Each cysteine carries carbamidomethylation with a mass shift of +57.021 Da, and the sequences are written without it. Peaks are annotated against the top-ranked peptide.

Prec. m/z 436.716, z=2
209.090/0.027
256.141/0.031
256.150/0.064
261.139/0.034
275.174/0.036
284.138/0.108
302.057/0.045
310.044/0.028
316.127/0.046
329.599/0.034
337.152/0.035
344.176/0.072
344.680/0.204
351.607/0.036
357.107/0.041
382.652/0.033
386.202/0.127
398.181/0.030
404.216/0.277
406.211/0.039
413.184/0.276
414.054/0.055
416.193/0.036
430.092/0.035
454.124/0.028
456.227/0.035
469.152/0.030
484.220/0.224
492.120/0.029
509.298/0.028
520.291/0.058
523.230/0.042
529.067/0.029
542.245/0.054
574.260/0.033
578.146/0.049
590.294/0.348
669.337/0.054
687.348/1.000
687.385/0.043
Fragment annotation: 275.174 y3, 284.138 internal-PW, 344.176 y6++, 386.202 y4-H2O, 404.216 y4, 413.184 internal-PWE, 484.220 internal-PWEA, 590.294 y5, 669.337 y6-H2O, 687.348 y6
Potential peptides:
1) GQPWEAGK (confidence 99%)
Mods: none
Formula: C39H57N11O12
Species: Caulobacter vibrioides
Measured neutral mass: 871.417 Da
Order not fixed by the main ion series: G1-Q2, A6-K8

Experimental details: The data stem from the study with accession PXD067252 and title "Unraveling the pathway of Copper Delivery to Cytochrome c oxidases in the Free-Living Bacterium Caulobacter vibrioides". Organism: Caulobacter vibrioides NA1000. Sample details: strain: NA1000; material: whole cells. The proteins underwent trypsin digestion. Recorded on timsTOF Pro.